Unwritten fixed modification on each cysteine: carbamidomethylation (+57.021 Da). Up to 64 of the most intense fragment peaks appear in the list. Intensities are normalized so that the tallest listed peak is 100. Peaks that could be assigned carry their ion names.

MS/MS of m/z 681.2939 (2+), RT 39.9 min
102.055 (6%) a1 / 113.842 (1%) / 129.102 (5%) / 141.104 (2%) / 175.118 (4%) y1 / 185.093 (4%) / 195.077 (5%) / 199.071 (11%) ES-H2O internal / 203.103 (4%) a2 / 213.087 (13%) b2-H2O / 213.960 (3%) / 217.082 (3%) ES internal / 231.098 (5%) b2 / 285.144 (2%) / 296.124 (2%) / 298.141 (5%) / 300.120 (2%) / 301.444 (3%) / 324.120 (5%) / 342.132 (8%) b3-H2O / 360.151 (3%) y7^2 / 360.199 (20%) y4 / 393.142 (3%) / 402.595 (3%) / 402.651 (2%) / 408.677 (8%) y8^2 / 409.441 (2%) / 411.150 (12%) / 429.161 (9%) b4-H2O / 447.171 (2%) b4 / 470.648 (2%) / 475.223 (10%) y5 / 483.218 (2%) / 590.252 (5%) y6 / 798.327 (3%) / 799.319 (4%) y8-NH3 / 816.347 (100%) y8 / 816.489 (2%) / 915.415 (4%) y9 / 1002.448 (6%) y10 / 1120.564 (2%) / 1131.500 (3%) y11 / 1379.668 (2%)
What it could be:
  ETESVPEDDGGAR (99%)
Mods: none
Formula: C53H84N16O26
Monoisotopic mass: 1360.5743 Da
Precursor error: -0.7 ppm
Explained intensity: 76%
Bonds covered: 9 of 12
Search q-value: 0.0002
Precursor neutral mass: 1360.573 Da
Stretches of unproven order: E1-T2, G10-A12

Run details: In terms of species, the sample is from Sus scrofa domesticus. Digestion of the proteins employed trypsin. Acquisition details: instrument Q Exactive HF, fragmentation HCD.